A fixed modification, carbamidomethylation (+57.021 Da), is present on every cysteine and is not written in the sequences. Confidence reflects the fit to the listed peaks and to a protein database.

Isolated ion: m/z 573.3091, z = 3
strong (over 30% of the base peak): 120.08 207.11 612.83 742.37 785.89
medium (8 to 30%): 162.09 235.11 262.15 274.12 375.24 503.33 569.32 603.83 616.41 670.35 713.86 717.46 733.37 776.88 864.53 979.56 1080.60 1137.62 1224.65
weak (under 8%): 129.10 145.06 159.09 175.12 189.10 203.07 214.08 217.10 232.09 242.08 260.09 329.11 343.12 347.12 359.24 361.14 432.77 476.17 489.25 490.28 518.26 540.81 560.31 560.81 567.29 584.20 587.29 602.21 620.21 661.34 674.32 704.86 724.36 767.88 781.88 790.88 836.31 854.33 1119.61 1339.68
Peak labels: {"imm. F": 120.08, "imm. W": 159.09, "y1": 175.12, "y2": 262.15, "y7": 587.29, "y8": 674.32}
Match: RFKWAIELSGPGGGSR - 90%
Modified residues: none; Formula: C77H120N24O21; Monoisotopic mass: 1716.9060 Da; Mass error: -0.3 ppm; Backbone bonds with an ion: 4 of 15; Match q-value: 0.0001; Species: Homo sapiens; Neutral mass: 1716.905 Da; Order not fixed by the main ion series: R1-L8, G10-G14

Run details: The sample originates from Homo sapiens. Recorded for this sample: strain: HAP1; material: cells; genotype: ADO knockout, transfected with JUNB-FLAG plasmid; health: chronic myelogenous leukemia derived cell line; treatment: non-targeting control siRNA; dose: 25 nM siRNA; medium: IMDM; extract: JUNB-FLAG immunoprecipitation (Flag-Trap), Arg-C digest. Spectra from Orbitrap Eclipse, fragmentation method HCD.